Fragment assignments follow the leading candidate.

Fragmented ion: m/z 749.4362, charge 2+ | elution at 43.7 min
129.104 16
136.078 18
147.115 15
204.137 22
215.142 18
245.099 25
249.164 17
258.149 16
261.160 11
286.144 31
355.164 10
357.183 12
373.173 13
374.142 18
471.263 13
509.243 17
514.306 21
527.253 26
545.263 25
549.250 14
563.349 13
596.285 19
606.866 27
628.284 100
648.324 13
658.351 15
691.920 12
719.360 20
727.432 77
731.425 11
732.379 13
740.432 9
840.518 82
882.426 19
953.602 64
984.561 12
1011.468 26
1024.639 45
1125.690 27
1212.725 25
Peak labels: y1 = 147.115, y2 = 204.137, y5 = 514.306, y7 = 727.432, y8 = 840.518, y9 = 953.602, y10 = 1024.639, y11 = 1125.690, y11 2+ = 563.349, y12 = 1212.725, y12 2+ = 606.866, y14 2+ = 691.920, b3 = 286.144, b6 = 545.263, b7 = 658.351, b10 = 984.561, y1-H2O = 129.104, b4-H2O = 355.164, b6-H2O = 527.253, a3 = 258.149, parent-H2O 2+ = 740.432
Proposed peptides:
* DGLSTAIIGRPNVGK (0.99)
Elemental formula: C64H112N20O21
Calculated mass: 1496.8311 Da
Share of listed intensity explained: 60%
Bonds covered: 10 of 14
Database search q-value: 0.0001
Protein: tRNA modification GTPase MnmE (mnmE, A0A1D2M074)
Neutral mass: 1496.858 Da
Stretches of unproven order: G2-L3, G9-R10, P11-V13
Apparently also in the isolation window: ELPM[+15.9949]EYAVEMNR/2 at m/z 749.35, with y4 = 549.250, y5 = 648.324, y6 = 719.360, y7 = 882.426, y8 = 1011.468

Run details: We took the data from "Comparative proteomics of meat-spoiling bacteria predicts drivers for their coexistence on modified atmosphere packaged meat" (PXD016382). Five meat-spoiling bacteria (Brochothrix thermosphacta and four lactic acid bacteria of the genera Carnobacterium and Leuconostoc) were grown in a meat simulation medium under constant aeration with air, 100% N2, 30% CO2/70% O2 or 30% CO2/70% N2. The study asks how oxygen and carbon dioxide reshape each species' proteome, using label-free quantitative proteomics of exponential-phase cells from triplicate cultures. Peptides were generated by digestion with trypsin. Run on Q Exactive HF-X, fragmented with HCD.